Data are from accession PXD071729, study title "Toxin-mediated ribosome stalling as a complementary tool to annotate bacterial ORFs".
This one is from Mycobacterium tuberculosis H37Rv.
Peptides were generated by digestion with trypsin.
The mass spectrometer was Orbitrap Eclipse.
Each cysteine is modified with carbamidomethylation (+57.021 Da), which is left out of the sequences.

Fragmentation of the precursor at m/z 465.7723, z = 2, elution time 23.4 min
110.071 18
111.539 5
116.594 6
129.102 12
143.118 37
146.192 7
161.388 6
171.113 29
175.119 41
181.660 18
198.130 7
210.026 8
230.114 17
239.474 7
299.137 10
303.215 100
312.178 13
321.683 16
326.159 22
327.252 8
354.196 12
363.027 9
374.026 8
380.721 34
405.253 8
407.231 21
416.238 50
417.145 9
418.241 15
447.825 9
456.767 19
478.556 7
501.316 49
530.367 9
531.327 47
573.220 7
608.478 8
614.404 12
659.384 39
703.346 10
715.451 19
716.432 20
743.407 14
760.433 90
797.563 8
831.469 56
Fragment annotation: 143.118 [a2], 171.113 [b2], 175.119 [y1], 230.114 [internal TQ], 303.215 [y2], 321.683 [y5-17^2+], 380.721 [y6^2+], 407.231 [y7-18^2+], 416.238 [y7^2+], 418.241 [y3], 456.767 [precursor-18^2+], 531.327 [y4], 659.384 [y5], 743.407 [y6-17], 760.433 [y6], 831.469 [y7]
Putative peptide: VATQLDKR, probability 0.99
Bonds covered: 7 of 7
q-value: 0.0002
Organism: Mycobacterium tuberculosis